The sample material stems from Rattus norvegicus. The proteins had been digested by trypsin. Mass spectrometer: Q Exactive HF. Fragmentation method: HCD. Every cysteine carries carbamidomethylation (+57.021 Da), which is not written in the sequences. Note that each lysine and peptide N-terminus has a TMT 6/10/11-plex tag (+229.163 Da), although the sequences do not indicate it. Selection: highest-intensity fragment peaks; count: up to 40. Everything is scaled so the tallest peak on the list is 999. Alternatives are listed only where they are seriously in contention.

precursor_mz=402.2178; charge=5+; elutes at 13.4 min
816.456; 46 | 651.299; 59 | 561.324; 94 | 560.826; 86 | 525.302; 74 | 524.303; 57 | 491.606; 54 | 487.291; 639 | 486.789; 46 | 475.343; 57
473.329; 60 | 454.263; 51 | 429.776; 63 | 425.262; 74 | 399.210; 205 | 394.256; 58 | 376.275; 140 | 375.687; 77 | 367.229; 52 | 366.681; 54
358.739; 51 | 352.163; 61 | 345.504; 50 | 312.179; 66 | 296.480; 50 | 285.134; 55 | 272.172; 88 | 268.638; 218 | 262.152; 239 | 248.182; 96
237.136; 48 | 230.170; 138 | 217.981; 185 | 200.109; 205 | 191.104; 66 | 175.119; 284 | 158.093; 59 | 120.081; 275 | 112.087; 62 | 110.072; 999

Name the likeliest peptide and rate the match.
KEAADFHVDHHSR
Match confidence: 99%

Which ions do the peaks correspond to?
H immonium (110.072), R-NH3 immonium (112.087), F immonium (120.081), y1-NH3 (158.093), y1 (175.119), y3-H2O++ (191.104), y3++ (200.109), intact tag (230.170), HV internal (237.136), y2 (262.152), y4++ (268.638), FH internal (285.134), y7+++ (296.480), y8+++ (345.504), HVD internal (352.163), b2++ (358.739), y6-H2O++ (366.681), y6++ (375.687), b3++ (394.256), y3 (399.210), b4++ (429.776), b5++ (487.291), b6++ (560.826), b6++ 13C (561.324), y5 (651.299)